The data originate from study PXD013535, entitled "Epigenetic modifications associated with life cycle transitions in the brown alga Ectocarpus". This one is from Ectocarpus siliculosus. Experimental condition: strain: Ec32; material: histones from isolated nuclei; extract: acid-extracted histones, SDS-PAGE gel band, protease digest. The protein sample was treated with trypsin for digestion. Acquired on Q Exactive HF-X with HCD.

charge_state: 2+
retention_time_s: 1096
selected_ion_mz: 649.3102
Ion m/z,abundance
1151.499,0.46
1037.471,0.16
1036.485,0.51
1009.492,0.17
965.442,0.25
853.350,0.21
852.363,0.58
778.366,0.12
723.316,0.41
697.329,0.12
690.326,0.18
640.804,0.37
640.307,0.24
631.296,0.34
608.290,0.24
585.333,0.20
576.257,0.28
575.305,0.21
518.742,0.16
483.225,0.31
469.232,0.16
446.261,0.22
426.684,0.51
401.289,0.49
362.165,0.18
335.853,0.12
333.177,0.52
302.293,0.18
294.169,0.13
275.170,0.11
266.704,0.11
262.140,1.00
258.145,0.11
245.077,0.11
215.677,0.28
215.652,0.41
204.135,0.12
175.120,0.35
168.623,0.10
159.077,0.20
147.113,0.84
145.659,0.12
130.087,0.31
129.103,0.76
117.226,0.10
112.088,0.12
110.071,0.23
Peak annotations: y_1 +K 147.113, y_2 +D 262.140, y_3 +A 333.177, y_4 +L 446.261, y_5 +E 575.305, y_6 +D 690.326, b_2 +HR 294.169, b_5 +AQD 608.290, b_6 +D 723.316, b_6(2+) 362.165, b_7 +E 852.363, b_7(2+) 426.684, b_8 +L 965.442, b_8(2+) 483.225, b_9 +A 1036.485, b_9(2+) 518.742, b_10 +D 1151.499, b_10(2+) 576.257, y_1-H2O 129.103, y_1-NH3 130.087, precursor-H2O(2+) 640.307, precursor-NH3(2+) 640.804, int(DE) 245.077, imm. H 110.071, imm. R-NH3 112.088
Sequences that fit:
  HRAQDDELADK (0.99)
Mods: none; Chemical formula: C52H84N18O21; Precursor error: +0.0 ppm; Share of listed intensity explained: 68%; Bonds covered: 7 of 10; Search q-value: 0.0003; Species: Ectocarpus siliculosus; Residues the ladder does not order: H1-R2, A3-D5